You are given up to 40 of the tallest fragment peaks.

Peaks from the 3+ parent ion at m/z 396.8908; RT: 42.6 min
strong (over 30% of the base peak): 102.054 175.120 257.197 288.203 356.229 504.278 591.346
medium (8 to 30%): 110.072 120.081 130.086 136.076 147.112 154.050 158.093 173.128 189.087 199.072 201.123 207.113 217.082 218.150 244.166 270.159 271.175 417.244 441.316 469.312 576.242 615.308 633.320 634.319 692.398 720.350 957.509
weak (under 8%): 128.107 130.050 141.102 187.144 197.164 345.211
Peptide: KVAGLSESELR (0.99)
Matched intensity: 61%
Backbone bonds with an ion: 7 of 10
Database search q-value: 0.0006
Neutral mass: 1187.651 Da
Matched peaks: 102.054: imm. E, 141.102: b3-H2O²⁺, 158.093: y1-NH3, 173.128: internal LS-CO, 175.120: y1, 189.087: internal SE-CO, 199.072: internal SE-H2O, 201.123: internal LS, 217.082: internal SE, 270.159: b6-NH3²⁺, 271.175: y2-NH3, 288.203: y2, 356.229: b4, 417.244: y3, 441.316: a5, 469.312: b5, 504.278: y4, 615.308: y5-H2O, 633.320: y5, 720.350: y6

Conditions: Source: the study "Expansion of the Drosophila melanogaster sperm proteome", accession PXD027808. Organism: Drosophila melanogaster. Conditions of this sample: strain: w1118; material: sperm from seminal vesicles; time: 7 days old; medium: cornmeal medium. The proteins underwent trypsin digestion. The mass spectrometer used for acquisition was Q Exactive.